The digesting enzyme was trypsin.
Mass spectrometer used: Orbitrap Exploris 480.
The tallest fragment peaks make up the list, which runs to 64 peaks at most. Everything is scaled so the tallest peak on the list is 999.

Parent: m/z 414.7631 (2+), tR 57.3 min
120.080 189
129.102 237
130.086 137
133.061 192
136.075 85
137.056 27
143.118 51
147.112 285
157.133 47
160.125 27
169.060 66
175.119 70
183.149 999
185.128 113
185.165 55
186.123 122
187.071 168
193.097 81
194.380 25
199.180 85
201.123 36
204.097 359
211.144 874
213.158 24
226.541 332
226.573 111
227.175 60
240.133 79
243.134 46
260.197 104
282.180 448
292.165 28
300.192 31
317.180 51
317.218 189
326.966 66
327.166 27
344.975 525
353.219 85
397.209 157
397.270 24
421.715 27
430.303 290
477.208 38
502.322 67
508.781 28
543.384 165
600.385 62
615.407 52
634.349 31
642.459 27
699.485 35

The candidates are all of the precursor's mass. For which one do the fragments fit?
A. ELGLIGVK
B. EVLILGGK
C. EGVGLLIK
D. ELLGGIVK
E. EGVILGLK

E.

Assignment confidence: secure
Interpreted peaks: 430.303 (y4+) | 147.112 (y1+) | 129.102 (y1-H2O+) | 317.218 (y3+) | 187.071 (b2+) | 543.384 (y5+) | 130.086 (y1-NH3+) | 260.197 (y2+) | 169.060 (b2-H2O+) | 699.485 (y7+) | 300.192 (y3-NH3+) | 642.459 (y6+)